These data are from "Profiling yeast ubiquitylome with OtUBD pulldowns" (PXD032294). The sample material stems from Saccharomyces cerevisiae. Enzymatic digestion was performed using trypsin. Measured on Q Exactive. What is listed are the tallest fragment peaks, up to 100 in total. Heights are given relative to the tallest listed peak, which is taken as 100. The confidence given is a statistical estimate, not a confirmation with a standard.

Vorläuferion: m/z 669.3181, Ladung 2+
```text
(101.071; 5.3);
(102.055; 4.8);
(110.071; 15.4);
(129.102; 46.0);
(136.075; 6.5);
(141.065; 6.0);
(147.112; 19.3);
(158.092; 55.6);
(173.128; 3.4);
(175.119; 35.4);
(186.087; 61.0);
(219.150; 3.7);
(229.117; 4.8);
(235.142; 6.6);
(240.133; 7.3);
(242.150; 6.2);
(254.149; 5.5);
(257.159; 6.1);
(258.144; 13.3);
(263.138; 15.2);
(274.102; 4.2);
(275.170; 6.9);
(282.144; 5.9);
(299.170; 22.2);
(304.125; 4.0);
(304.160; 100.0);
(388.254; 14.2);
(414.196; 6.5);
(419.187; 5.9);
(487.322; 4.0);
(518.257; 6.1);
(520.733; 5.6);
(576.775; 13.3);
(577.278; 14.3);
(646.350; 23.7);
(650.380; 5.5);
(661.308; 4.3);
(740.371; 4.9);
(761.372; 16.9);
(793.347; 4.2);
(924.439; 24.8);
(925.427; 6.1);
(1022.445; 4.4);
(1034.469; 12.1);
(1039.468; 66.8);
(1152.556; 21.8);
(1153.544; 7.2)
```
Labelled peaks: 175.119 [y1], 304.160 [y2], 419.187 [y3], 518.257 [y4], 646.350 [y5], 761.372 [y6], 924.439 [y7], 1039.468 [y8], 1152.556 [y9], 576.775 [y9(2+)], 186.087 [b2], 299.170 [b3], 414.196 [b4], 1034.469 [b9], 1022.445 [y8-NH3], 282.144 [b3-NH3], 158.092 [a2], 229.117 [int ID], 102.055 [immonium E], 136.075 [immonium Y], 577.278 [y9(2+) iso1]
Candidate: NAIDYDKVDER
Confidence: near certain, 99%
Other candidates: none
PTMs: none | Chemical formula: C56H88N16O22 | Calculated mass: 1336.6259 Da | Precursor error: -3.2 ppm | Share of listed intensity explained: 69% | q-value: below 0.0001 | Source protein: tRNA ligase (TRL1, P09880) | Residues: 379-389 | Neutral mass: 1336.622 Da